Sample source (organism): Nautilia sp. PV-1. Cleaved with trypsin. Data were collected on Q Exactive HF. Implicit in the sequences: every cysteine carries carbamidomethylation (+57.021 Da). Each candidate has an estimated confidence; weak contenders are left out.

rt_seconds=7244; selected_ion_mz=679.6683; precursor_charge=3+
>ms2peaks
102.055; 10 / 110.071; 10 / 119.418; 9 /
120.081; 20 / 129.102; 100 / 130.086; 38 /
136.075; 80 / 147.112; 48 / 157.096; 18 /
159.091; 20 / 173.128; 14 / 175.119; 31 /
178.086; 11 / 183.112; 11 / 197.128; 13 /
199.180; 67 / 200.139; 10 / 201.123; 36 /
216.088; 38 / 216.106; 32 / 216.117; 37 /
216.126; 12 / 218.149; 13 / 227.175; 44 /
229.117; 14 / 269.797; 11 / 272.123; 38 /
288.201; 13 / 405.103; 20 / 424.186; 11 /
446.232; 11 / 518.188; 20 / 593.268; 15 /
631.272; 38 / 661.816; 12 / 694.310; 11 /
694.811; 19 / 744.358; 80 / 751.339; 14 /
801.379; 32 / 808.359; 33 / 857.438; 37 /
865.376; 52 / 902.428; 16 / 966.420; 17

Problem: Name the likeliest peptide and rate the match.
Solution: ILICEDIITTGGSAM(ox)EAAR
Reliability: 0.99

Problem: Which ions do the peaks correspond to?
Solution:
y1	175.119
y4	446.232
y5	593.268
y7	751.339
y8	808.359
y9	865.376
y10	966.420
b2	227.175
b6	744.358
b7	857.438
y9-64	801.379
y9-18^2	424.186
y10-64	902.428
a2	199.180
internal-EAA	272.123
internal-CED	405.103
internal-ICED	518.188
imm(E)	102.055

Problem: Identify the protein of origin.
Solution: Orotate phosphoribosyltransferase (pyrE, B9L7A1, Nautilia profundicola), residues 110 to 128.

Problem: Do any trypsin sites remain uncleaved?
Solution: Missed sites: 0.

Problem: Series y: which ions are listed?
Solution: y1, y4, y5, y7, y8, y9 and y10.